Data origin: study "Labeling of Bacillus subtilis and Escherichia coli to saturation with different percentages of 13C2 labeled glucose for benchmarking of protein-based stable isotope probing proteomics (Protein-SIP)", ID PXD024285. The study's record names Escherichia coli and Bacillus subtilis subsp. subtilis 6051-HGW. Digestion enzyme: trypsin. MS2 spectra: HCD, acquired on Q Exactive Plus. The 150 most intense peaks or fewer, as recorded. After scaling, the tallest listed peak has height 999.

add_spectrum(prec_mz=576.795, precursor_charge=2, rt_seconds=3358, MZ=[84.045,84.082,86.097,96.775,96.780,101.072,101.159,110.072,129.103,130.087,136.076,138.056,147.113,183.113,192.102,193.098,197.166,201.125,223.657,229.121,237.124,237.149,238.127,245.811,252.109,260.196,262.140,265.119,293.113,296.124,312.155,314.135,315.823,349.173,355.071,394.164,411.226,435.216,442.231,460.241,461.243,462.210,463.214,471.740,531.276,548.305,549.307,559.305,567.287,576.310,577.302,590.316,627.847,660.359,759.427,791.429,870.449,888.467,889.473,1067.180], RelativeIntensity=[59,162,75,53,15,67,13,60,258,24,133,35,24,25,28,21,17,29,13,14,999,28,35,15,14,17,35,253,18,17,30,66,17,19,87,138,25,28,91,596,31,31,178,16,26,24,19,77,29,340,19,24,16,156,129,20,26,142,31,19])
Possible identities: {"TYEVTVPTDK": "99%"}
Chemical formula: C51H81N11O19
Calculated monoisotopic mass: 1151.5710 Da
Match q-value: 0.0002
Ions assigned: a2 at 237.124, y4 at 460.241, y1-H2O at 129.103, b2 at 265.119, imm(K-NH3) at 84.082, y6 at 660.359, y8 at 888.467, b3 at 394.164, imm(Y) at 136.076, y7 at 759.427, y4-H2O at 442.231, y5 at 559.305, int PTD at 314.135, imm(E-H2O) at 84.045, y2 at 262.140, a2 isotope at 238.127, y8 isotope at 889.473, y4 isotope at 461.243, int VT at 201.125, y8-H2O at 870.449, int VT-H2O at 183.113, y1 at 147.113, y1-NH3 at 130.087, int YE at 293.113, int PTD-H2O at 296.124, int EV at 229.121